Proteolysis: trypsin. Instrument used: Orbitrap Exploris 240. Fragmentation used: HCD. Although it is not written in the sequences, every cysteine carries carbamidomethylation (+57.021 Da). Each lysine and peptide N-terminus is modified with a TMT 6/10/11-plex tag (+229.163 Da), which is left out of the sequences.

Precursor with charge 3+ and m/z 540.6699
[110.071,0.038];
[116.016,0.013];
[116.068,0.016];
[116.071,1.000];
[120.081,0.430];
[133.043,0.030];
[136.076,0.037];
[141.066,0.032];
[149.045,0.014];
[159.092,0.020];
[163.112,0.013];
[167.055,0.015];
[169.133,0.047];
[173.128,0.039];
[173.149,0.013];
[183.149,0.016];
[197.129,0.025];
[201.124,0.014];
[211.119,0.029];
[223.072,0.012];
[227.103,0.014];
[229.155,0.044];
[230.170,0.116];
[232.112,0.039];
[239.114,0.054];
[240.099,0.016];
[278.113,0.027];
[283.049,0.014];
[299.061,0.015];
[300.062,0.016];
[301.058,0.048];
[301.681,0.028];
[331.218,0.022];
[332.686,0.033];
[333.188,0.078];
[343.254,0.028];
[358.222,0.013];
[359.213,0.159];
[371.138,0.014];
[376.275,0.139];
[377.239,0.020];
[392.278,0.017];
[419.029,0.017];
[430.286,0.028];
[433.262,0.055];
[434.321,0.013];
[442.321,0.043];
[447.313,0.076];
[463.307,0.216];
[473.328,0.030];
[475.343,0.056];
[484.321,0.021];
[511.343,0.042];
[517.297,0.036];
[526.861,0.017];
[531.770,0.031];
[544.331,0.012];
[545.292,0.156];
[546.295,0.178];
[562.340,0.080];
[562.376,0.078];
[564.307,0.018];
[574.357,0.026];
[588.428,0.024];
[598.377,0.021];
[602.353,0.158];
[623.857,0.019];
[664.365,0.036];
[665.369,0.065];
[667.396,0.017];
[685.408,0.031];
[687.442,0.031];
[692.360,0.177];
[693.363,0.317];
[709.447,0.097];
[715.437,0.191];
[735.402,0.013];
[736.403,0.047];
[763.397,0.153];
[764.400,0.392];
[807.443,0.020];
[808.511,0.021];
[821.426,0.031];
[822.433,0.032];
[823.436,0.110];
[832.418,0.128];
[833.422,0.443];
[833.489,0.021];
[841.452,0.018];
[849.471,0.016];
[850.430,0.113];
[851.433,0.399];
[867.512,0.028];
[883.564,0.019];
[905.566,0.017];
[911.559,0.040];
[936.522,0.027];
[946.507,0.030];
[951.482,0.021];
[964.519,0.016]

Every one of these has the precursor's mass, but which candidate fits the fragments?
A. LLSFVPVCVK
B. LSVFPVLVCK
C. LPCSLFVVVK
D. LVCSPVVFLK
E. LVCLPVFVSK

E (LVCLPVFVSK). Looking at matched b and y ions, we get 3 for A, 3 for B, 3 for C, 4 for D and 11 for E.

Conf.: 0.99
Peaks accounted for:
| m/z | ion |
|---|---|
| 120.081 | imm F |
| 133.043 | imm C(cam) |
| 230.170 | intact tag |
| 343.254 | b1 |
| 376.275 | y1 |
| 442.321 | b2 |
| 463.307 | y2 |
| 562.376 | y3 |
| 574.357 | a3 |
| 602.353 | b3 |
| 687.442 | a4 |
| 709.447 | y4 |
| 715.437 | b4 |
| 808.511 | y5 |
| 883.564 | a6 |
| 905.566 | y6 |
| 911.559 | b6 |